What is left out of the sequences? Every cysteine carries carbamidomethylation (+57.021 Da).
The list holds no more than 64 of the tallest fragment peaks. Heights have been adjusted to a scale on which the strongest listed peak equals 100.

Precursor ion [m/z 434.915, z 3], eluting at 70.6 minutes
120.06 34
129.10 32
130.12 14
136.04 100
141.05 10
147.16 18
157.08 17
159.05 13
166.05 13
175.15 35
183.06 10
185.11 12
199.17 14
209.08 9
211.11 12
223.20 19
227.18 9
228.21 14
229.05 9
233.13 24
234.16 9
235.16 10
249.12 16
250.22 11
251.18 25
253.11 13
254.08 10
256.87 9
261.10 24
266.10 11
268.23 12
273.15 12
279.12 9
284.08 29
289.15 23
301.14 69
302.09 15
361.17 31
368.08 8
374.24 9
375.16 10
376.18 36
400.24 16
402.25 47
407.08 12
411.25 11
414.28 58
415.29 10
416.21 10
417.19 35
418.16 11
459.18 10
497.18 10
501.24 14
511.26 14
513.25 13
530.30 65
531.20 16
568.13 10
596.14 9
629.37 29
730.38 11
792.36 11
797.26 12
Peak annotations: 147.16 y1 +K; 417.19 y3 +NR; 530.30 y4 +L; 629.37 y5 +V; 301.14 b2 +YH; 414.28 b3 +L; 511.26 b4 +P; 129.10 y1-H2O; 400.24 y3-NH3; 273.15 a2; 136.04 Imm-Y; 415.29 b3 isotope; 418.16 y3 isotope; 531.20 y4 isotope
Best match: YHLPYVLNRK (prob. 99%)
Modifications: none; Elemental formula: C62H95N17O14; Calculated mass: 1301.7244 Da; Share of listed intensity explained: 39%; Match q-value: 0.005; Protein: Uncharacterized oxidoreductase YhhX (yhhX, P46853); Measured neutral mass: 1301.723 Da

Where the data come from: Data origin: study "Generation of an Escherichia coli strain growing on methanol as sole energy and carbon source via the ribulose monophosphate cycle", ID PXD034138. Sample organism: Escherichia coli. The study compares the proteome of an ancestral methanol-dependent Escherichia coli strain (BW25113 ΔfrmA ΔtpiA expressing mdh, hps and phi) grown on methanol plus pyruvate with that of an evolved synthetic methylotroph grown on methanol alone. Five biological replicate cultures per strain were harvested at mid-exponential phase and analysed by label-free proteomics. Recorded for this sample: material: cells. Proteins were cut into peptides with trypsin. What were the spectra measured on? Orbitrap Fusion Lumos. Fragment masses are of low resolution, good to about 0.5 m/z.